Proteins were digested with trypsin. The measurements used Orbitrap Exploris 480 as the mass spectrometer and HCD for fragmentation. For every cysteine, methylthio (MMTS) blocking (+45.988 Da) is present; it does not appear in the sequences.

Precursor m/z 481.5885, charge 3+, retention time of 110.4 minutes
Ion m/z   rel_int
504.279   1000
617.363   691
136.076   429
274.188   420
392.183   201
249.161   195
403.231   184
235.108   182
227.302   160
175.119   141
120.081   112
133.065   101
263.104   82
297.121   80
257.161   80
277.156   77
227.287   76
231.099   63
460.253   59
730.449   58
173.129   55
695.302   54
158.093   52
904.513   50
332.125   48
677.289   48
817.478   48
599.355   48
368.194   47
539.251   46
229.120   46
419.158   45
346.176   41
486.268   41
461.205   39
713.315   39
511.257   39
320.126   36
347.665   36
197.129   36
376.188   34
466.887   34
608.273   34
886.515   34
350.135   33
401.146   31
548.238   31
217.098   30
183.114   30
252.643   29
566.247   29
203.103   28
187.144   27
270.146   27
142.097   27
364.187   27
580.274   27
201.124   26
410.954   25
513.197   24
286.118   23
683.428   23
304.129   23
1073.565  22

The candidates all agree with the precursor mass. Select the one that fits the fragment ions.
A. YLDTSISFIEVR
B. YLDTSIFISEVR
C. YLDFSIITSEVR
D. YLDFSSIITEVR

Final answer: D, YLDFSSIITEVR.

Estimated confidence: firm
Peaks accounted for: y4+ (504.28), y5+ (617.36), Y immonium (136.08), y2+ (274.19), b3+ (392.18), a2+ (249.16), y3+ (403.23), FS internal (235.11), y1+ (175.12), F immonium (120.08), DF internal (263.10), y2-NH3+ (257.16), b2+ (277.16), TE internal (231.10), y6+ (730.45), SI-CO internal (173.13), b6-H2O+ (695.30), y1-NH3+ (158.09), y8+ (904.51), DFS-H2O internal (332.13), y7+ (817.48), y5-H2O+ (599.36), b4+ (539.25), LD internal (229.12), y4-H2O+ (486.27), b6+ (713.32), a4+ (511.26), LDF internal (376.19), b5-H2O+ (608.27), DFS internal (350.14), FS-H2O internal (217.10), SI-H2O internal (183.11), y4++ (252.64), TE-CO internal (203.10), a3+ (364.19), SI internal (201.12)